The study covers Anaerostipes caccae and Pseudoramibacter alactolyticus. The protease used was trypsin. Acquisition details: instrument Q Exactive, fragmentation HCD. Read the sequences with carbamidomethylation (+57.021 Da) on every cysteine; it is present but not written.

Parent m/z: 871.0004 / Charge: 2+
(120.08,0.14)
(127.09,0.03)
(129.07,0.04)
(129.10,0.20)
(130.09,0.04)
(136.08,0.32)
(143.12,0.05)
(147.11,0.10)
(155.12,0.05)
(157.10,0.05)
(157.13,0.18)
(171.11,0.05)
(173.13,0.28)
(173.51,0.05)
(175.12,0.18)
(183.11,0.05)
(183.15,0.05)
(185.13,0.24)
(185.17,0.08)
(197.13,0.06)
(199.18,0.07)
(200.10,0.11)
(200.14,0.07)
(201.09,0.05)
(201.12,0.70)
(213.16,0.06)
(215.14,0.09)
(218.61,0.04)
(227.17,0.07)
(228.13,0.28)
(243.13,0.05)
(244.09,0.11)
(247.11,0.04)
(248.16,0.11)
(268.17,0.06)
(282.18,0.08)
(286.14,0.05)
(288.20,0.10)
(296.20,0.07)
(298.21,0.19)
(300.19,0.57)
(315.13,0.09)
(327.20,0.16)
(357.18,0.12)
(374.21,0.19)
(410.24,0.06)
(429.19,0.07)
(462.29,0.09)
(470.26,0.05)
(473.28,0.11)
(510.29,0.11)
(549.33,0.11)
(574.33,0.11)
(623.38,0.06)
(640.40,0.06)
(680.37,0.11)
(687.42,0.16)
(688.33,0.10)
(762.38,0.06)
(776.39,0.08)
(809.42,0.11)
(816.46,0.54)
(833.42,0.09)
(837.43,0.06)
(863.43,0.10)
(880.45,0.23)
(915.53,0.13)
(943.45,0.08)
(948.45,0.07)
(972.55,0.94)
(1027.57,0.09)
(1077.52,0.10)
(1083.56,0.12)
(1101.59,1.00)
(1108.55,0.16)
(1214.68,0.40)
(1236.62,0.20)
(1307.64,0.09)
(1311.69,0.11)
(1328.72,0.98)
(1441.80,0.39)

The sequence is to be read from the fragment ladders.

The 2+ precursor ion, m/z 871.0004, has neutral mass 1739.986 Da.

y series from the C-terminal end, starting value H2O + H+ (19.018):
y1 175.12: +156.10 = R
y3 374.21: +199.09 = a gap consistent with A + Q
y4 473.28: +99.07 = V
y5 574.33: +101.05 = T
y6 687.42: +113.09 = L/I
y7 816.46: +129.04 = E
y8 915.53: +99.07 = V
y9 972.55: +57.02 = G
y10 1101.59: +129.04 = E
y11 1214.68: +113.09 = L/I
y12 1328.72: +114.04 = N
y13 1441.80: +113.08 = L/I
From the last y ion to the whole peptide (MH+): 299.19 = a gap that this step does not resolve

b ions: N-terminus first, starting mass one proton (1.007):
b2 201.12: +200.11 = a gap consistent with L/I + S, or T + V
b3 300.19: +99.07 = V
b 640.40: +340.21 = a gap that this step does not resolve

What the steps support is <gap 200.11>VLNLEGVELTV<gap 199.09>R; they leave the rest open. Mass does not tell L from I, so L stands for either.

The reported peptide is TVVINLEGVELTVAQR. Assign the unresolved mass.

Gap 200.11 -> TV (200.116)
Gap 199.09 -> AQ (199.096)
Its calculated mass is 1739.978 Da, and the precursor gives 1739.986.

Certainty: 99%
Explained peaks: 1101.59 y10 | 1328.72 y12 | 972.55 y9 | 201.12 b2 | 300.19 b3 | 816.46 y7 | 1214.68 y11 | 1441.80 y13 | 228.13 internal IN | 173.13 a2 | 129.10 internal GV-28 | 374.21 y3 | 175.12 y1 | 327.20 internal VIN | 687.42 y6 | 915.53 y8 | 357.18 internal NLE | 200.10 internal AQ | 473.28 y4 | 1311.69 y12-17 | 510.29 b5-17 | 574.33 y5 | 215.14 internal LT | 282.18 b3-18 | 185.17 internal VI-28 | 200.14 internal IN-28 | 213.16 internal VI | 640.40 b6 | 197.13 internal LT-18 | 623.38 b6-17 | 286.14 internal EGV | 243.13 internal LE | 183.11 b2-18 | 171.11 internal VA | 157.10 internal GV | 143.12 internal VA-28